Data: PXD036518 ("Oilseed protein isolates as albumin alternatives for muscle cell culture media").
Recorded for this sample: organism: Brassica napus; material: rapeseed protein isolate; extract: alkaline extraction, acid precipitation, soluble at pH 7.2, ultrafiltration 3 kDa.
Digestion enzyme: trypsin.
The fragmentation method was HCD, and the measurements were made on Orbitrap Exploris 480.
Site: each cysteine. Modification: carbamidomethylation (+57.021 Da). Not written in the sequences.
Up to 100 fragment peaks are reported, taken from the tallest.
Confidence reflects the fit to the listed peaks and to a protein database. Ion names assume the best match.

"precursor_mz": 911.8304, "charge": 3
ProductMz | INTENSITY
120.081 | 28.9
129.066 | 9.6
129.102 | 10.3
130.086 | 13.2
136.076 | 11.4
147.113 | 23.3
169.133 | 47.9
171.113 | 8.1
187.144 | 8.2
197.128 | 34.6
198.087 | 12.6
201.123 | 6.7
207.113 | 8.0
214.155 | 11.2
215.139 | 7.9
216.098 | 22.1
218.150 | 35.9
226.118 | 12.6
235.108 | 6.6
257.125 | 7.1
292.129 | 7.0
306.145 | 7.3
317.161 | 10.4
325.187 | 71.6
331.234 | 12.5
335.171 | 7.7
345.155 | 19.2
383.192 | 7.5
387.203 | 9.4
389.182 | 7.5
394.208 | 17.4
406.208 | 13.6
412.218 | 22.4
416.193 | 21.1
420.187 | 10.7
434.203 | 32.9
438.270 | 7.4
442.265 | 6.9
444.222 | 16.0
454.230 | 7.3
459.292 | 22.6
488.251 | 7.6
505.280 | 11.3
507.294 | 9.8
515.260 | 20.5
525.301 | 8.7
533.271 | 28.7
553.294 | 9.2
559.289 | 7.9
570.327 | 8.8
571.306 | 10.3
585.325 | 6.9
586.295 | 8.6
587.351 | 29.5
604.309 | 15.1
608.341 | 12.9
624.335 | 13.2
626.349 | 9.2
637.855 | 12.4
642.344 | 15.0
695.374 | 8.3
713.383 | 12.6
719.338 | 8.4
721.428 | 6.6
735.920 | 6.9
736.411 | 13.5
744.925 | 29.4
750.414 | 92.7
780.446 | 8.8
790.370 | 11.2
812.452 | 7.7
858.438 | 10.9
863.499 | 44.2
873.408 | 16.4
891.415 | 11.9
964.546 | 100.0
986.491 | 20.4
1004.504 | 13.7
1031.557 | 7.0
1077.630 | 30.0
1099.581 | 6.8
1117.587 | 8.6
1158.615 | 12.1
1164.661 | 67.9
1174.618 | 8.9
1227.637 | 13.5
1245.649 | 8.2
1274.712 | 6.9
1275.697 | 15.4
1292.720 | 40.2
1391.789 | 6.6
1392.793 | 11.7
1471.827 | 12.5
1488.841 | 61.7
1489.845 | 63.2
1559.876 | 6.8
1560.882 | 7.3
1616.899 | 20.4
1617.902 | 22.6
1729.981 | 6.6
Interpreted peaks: y1+ at 147.113; y2+ at 218.150; y3+ at 331.234; y4+ at 459.292; y5+ at 587.351; y6+ at 750.414; y7+ at 863.499; y8+ at 964.546; y9+ at 1077.630; y10+ at 1164.661; y11+ at 1292.720; y12+ at 1391.789; y13+ at 1488.841; y13++ at 744.925; y14+ at 1559.876; y14++ at 780.446; y15+ at 1616.899; y16+ at 1729.981; b2+ at 129.066; b3+ at 216.098; b5+ at 434.203; b6+ at 533.271; b7+ at 604.309; b8+ at 719.338; b9+ at 790.370; b10+ at 891.415; b11+ at 1004.504; b12+ at 1117.587; b13+ at 1174.618; b14+ at 1245.649; y1-H2O+ at 129.102; y1-NH3+ at 130.086; y2-NH3+ at 201.123; y4-NH3+ at 442.265; y5-NH3+ at 570.327; y11-H2O+ at 1274.712; y11-NH3+ at 1275.697; y11-H2O++ at 637.855; y13-NH3+ at 1471.827; y13-H2O++ at 735.920; y13-NH3++ at 736.411; b3-H2O+ at 198.087; b4-H2O+ at 345.155; b5-H2O+ at 416.193; b6-H2O+ at 515.260; b7-H2O+ at 586.295; b10-H2O+ at 873.408; b11-H2O+ at 986.491; b12-H2O+ at 1099.581; b14-H2O+ at 1227.637; a5+ at 406.208; a6+ at 505.280; int PV-CO at 169.133; int AV at 171.113; int TL-CO at 187.144; int PV at 197.128; int SF-CO at 207.113; int TL at 215.139; int GAP at 226.118; int SF at 235.108; int QQ at 257.125; int YQ at 292.129; int ASF at 306.145; int PVQ at 325.187; int PVQS at 412.218; int YQQ at 420.187; int PVQSL at 525.301; int PVQSLT at 626.349; immonium F at 120.081; immonium Y at 136.076; y13+ isotope at 1489.845; y14+ isotope at 1560.882; y15+ isotope at 1617.902
Putative peptide: GASFAVADATLLGAPVQSLTLYQQIAK 99%
Modified residues: none; Formula: C124H201N31O38; Calculated mass: 2732.4749 Da; Explained intensity: 85%; Bond coverage: 24 of 26; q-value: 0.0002; Organism: Brassica napus